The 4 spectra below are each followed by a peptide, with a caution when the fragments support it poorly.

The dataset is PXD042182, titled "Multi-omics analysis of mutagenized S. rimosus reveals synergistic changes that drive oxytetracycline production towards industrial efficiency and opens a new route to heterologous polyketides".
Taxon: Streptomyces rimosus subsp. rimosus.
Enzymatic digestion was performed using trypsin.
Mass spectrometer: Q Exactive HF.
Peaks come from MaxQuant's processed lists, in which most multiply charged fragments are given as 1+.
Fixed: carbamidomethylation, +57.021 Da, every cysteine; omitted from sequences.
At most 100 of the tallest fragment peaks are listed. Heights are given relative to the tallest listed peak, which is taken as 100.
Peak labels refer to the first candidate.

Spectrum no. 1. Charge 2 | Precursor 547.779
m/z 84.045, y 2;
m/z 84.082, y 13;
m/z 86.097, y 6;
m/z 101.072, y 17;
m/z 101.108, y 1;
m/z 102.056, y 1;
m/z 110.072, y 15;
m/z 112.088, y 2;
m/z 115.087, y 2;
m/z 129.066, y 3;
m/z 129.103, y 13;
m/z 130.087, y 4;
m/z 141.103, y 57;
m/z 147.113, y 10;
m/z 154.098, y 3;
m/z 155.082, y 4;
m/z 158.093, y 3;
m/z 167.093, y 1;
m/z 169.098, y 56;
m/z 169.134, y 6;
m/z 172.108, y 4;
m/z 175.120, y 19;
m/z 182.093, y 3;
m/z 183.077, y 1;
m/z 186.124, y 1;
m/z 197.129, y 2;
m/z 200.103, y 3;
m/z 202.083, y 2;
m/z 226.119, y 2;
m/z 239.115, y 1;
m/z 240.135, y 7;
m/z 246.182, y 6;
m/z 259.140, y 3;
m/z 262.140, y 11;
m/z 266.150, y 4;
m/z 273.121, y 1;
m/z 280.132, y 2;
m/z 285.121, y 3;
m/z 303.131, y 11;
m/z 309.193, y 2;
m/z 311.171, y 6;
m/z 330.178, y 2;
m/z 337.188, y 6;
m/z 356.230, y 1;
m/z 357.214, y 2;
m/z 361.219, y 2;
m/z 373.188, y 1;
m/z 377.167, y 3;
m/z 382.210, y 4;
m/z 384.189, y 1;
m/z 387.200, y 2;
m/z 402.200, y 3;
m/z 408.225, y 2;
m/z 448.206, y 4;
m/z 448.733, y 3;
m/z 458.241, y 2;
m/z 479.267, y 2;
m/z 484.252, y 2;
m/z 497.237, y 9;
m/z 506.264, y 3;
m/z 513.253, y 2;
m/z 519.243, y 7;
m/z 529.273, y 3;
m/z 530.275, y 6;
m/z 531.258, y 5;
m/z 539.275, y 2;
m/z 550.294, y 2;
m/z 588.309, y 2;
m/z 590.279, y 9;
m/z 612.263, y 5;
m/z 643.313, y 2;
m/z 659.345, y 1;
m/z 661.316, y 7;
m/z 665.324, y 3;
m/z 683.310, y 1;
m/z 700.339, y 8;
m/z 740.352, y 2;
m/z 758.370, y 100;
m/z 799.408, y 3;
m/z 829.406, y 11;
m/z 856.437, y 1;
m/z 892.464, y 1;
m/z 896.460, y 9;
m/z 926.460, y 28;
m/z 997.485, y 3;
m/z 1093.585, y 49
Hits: none found
Observed mass: 1093.543 Da

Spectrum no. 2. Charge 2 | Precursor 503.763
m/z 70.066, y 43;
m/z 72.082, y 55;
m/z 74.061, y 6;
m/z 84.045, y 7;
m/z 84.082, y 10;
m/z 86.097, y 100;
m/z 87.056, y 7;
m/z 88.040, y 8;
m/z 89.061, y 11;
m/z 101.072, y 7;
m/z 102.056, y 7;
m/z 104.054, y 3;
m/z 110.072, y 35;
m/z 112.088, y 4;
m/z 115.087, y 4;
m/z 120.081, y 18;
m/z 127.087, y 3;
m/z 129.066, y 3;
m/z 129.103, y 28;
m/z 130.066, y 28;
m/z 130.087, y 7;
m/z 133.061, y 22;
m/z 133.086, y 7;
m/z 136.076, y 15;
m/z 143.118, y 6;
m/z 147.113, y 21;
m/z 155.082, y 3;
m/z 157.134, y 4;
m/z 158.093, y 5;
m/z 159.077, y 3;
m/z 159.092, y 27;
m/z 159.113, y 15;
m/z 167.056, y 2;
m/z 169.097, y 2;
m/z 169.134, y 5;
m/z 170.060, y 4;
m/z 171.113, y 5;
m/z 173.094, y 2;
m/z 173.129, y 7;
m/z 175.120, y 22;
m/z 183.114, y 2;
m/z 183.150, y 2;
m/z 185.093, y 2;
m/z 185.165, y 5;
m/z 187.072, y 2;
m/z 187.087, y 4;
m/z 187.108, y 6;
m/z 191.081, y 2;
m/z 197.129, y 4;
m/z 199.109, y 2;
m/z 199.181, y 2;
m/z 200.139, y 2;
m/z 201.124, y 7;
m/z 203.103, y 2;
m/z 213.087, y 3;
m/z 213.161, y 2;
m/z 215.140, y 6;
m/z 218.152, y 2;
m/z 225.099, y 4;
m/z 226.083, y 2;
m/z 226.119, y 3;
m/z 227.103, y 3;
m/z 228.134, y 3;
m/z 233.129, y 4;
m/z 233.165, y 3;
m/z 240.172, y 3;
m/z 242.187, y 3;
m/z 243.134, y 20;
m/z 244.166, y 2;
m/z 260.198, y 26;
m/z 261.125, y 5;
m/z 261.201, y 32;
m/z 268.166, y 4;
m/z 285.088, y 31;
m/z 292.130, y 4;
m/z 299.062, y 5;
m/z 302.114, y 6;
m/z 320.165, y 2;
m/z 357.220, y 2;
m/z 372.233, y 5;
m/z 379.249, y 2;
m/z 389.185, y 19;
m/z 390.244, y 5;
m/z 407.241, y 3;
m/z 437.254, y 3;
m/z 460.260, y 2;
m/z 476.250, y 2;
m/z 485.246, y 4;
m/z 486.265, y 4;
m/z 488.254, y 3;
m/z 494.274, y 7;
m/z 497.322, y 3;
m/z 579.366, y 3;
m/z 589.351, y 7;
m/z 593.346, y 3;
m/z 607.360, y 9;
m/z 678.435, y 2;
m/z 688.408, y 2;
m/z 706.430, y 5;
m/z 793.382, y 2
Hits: unassigned
Observed mass: 1005.511 Da

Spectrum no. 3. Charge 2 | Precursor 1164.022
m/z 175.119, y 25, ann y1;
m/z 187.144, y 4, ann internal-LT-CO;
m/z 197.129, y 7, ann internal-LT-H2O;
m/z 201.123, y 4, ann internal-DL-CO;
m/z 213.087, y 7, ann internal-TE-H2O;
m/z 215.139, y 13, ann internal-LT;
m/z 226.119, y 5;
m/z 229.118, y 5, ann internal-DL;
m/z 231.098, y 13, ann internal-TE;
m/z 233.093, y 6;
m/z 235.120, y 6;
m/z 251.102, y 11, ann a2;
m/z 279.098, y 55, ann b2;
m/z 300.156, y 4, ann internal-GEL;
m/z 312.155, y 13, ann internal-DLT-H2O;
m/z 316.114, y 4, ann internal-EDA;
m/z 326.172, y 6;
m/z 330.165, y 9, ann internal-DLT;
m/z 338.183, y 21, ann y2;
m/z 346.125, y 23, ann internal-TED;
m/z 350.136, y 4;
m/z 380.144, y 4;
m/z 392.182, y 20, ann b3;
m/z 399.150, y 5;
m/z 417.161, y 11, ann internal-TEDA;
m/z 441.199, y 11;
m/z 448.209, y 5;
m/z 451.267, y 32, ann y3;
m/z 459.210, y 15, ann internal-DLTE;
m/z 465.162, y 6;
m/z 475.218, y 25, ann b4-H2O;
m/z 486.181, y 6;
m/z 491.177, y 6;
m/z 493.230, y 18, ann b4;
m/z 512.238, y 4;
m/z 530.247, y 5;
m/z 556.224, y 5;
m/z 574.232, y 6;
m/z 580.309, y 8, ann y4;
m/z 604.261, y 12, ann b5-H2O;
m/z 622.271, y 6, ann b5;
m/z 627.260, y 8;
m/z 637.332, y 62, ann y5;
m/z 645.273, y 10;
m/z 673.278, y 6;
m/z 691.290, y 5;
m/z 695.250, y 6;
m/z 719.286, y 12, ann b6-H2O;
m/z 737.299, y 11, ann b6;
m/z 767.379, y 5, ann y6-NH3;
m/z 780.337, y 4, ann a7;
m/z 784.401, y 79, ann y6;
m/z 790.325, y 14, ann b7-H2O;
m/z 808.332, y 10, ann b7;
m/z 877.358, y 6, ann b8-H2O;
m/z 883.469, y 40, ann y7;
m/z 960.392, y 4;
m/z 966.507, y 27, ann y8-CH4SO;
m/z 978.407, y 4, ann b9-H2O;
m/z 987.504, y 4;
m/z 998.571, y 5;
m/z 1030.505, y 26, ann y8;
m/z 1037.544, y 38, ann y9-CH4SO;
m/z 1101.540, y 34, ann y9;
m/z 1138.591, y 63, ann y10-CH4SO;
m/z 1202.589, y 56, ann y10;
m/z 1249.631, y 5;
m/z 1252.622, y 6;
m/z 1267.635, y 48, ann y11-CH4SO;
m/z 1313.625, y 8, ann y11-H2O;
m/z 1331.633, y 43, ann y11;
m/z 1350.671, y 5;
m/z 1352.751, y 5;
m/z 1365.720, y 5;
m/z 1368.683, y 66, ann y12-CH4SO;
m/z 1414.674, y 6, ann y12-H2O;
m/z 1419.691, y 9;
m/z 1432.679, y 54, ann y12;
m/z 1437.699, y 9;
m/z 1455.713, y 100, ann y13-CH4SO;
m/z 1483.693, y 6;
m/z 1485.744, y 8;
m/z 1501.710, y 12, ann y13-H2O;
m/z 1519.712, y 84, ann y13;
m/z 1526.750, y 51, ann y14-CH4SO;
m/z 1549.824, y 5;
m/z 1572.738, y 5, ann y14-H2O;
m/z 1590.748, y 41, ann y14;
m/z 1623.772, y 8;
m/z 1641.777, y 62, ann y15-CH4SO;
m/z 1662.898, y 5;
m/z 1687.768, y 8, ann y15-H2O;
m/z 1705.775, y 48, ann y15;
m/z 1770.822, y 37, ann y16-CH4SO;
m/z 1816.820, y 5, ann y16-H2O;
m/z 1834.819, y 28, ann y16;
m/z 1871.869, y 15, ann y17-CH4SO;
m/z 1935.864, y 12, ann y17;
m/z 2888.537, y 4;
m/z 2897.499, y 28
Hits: {"YDLTEDASTETAM(ox)VFGELYR": "99%"}
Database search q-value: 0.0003; Protein's organism: Streptomyces rimosus; Observed mass: 2326.029 Da; Stretches of unproven order: Y1-D2

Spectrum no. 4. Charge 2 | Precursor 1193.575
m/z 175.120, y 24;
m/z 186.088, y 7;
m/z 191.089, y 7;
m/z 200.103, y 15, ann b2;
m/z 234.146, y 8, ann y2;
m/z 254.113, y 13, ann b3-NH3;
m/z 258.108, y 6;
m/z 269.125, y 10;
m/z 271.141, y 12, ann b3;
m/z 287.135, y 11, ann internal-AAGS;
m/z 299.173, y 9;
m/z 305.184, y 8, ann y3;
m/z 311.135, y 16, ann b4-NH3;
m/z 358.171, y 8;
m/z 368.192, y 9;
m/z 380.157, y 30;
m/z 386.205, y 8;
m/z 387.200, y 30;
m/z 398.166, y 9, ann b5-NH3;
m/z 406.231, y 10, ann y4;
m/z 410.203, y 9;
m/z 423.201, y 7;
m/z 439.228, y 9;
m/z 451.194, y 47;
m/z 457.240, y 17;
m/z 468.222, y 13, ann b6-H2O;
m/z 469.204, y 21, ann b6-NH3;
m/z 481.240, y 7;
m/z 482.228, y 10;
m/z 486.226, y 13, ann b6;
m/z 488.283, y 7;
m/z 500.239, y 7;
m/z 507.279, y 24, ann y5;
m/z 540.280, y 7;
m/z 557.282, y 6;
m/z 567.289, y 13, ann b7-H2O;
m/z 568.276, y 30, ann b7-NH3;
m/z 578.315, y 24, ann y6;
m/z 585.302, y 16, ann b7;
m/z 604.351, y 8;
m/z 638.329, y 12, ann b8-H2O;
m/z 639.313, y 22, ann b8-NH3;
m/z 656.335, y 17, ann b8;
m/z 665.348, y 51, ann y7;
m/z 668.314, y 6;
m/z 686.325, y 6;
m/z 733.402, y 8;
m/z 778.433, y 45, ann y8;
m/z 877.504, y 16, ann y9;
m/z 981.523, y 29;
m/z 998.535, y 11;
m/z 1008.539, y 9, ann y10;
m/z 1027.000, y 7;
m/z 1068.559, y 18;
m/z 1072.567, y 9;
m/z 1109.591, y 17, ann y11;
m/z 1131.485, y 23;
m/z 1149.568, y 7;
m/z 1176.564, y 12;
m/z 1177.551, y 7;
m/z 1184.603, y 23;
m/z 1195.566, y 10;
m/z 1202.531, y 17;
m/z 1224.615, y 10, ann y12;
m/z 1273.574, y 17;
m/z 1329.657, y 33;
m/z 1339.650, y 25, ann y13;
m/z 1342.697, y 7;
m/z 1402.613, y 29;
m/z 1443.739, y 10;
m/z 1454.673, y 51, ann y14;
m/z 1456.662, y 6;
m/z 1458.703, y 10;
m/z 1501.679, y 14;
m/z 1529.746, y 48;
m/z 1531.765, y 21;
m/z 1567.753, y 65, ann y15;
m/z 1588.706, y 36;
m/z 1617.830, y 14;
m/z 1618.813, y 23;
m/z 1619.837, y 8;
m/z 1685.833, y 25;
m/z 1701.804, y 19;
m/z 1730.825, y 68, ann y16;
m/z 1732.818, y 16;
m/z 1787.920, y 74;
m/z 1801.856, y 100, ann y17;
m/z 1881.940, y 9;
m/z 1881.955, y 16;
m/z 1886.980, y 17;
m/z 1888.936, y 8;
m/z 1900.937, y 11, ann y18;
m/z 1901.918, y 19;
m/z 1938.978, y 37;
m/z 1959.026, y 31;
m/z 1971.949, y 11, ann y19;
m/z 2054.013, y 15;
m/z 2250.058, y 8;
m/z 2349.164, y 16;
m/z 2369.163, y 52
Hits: {"QAAGSAVAYLDDDTMVLSATTASK": "99%"}
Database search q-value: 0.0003; Protein's organism: Streptomyces rimosus; Observed mass: 2385.135 Da; Stretches of unproven order: Q1-A2, G4-S5, S23-K24